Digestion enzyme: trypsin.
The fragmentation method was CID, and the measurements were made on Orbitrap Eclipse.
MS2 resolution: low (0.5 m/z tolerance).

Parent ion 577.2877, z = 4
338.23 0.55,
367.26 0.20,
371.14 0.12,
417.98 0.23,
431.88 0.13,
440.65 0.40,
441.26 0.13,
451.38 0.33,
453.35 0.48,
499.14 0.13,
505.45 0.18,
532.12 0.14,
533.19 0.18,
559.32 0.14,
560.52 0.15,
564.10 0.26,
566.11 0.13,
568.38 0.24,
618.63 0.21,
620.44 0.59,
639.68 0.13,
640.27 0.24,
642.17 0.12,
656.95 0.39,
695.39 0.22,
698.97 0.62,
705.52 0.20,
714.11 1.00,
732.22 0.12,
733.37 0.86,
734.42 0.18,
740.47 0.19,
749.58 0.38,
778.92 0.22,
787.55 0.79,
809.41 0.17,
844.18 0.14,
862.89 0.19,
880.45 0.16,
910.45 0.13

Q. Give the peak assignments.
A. y2 = 338.23, y3 = 453.35, b2 = 505.45, b3 = 620.44, y10++ = 656.95, y5 = 695.39, b9++ = 698.97, y11++ = 714.11, b4 = 733.37, b4 M+1 = 734.42, b10-H2O++ = 740.47, b10++ = 749.58, y12++ = 787.55, y6 = 809.41, y13++ = 844.18, b5 = 880.45, y7 = 910.45

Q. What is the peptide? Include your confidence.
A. [TMTpro]-SLDLFNC[Carbamidomethyl]EITNLEDYR (prob. 0.99)

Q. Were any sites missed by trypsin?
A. No.